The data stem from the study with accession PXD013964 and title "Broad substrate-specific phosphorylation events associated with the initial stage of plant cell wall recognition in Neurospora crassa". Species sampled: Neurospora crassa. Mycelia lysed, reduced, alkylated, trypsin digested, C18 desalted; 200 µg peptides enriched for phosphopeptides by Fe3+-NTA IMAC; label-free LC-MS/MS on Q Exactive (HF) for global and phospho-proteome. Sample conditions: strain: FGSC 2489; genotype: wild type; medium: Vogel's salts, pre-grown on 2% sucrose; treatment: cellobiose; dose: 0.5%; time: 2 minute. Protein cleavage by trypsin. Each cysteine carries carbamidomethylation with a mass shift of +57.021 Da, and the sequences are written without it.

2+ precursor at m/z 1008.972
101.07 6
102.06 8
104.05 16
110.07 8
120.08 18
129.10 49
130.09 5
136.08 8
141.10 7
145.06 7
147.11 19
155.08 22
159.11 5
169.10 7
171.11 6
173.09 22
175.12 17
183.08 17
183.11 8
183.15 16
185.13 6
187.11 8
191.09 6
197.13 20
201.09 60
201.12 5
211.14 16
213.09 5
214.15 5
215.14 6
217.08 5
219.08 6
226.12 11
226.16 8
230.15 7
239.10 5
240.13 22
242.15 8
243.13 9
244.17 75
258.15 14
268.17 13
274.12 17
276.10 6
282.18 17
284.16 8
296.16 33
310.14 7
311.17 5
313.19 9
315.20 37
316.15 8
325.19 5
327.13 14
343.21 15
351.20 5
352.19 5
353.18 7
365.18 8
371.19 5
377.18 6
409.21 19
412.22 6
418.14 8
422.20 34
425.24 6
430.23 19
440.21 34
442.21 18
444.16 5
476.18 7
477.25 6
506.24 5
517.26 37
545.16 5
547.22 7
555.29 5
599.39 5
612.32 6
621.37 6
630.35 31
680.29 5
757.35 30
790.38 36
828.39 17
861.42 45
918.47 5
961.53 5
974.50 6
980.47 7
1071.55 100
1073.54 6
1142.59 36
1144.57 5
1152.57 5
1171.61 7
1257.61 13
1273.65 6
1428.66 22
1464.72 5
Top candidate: EALGSMGNDAPLACLSDAPK - 99%
Mods: only the fixed ones; Chemical formula: C83H137N23O31S2; Share of listed intensity explained: 66%; Cleavages seen: 14 of 19; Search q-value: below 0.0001; Species: Neurospora crassa; Neutral mass: 2015.929 Da; Order not fixed by the main ion series: E1-A2, L3-G4, S5-N8
Fragment ions: 102.06 (a1), 104.05 (imm(M)), 129.10 (y1-18), 130.09 (y1-17), 141.10 (int. AP-28), 145.06 (int. GS), 147.11 (y1), 169.10 (int. AP), 171.11 (int. LG), 173.09 (a2), 183.08 (b2-18), 183.11 (int. LS-18), 183.15 (int. PL-28), 185.13 (int. AL), 191.09 (int. SM-28), 201.09 (b2), 201.12 (int. LS), 211.14 (int. PL), 219.08 (int. SM), 226.16 (y2-18), 240.13 (int. LGS-18), 242.15 (int. ALG), 244.17 (y2), 258.15 (int. LGS), 274.12 (int. CL), 276.10 (int. GSM), 282.18 (int. APL), 296.16 (b3-18), 315.20 (y3), 316.15 (int. LSD), 353.18 (b4-18), 371.19 (b4), 412.22 (y4-18), 418.14 (int. MGND), 430.23 (y4), 440.21 (b5-18), 442.21 (int. PLAC), 476.18 (int. CLSD), 517.26 (y5), 555.29 (int. PLACL), 630.35 (y6), 790.38 (y7), 861.42 (y8), 974.50 (y9), 1071.55 (y10), 1142.59 (y11), 1257.61 (y12)